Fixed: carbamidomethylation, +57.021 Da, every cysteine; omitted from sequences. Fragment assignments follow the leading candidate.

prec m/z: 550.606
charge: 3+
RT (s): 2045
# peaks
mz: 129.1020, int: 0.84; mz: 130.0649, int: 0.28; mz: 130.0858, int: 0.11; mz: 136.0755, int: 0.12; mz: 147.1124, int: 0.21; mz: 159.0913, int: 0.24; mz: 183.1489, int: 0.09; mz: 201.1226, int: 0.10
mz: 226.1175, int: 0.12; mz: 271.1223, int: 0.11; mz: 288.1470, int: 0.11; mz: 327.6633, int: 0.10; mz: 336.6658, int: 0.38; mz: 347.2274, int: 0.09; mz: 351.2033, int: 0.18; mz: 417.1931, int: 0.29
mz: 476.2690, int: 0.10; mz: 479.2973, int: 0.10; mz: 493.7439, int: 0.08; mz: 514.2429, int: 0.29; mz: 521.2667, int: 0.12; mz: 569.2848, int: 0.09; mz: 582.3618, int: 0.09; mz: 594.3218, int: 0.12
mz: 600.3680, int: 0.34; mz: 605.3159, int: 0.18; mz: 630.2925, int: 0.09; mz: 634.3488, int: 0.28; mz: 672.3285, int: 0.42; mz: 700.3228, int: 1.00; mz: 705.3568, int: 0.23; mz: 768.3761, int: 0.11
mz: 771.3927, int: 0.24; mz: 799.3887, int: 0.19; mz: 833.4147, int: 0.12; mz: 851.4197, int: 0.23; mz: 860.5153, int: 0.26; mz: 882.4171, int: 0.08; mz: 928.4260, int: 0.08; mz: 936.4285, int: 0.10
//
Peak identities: 129.1020 = y1-18; 130.0858 = y1-17; 147.1124 = y1; 159.0913 = imm W; 271.1223 = b2-17; 288.1470 = b2; 351.2033 = y3; 417.1931 = b3; 479.2973 = y4; 514.2429 = b4; 569.2848 = REPW internal; 594.3218 = y5; 672.3285 = a5; 700.3228 = b5; 705.3568 = y6-17; 771.3927 = a6; 799.3887 = b6; 833.4147 = y7-18; 851.4197 = y7; 928.4260 = b7
Matches:
#1 MREPWVEQDKFGK [99%]
Mods: none; Theoretical neutral mass: 1648.8032 Da; Intensity explained: 62%; From protein: 4-hydroxyphenylpyruvate dioxygenase (HPD, P32754); Protein positions: 118-130; Taxon: Homo sapiens; Neutral mass: 1648.796 Da

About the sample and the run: The sample under study is from Homo sapiens. The fragmentation method was HCD.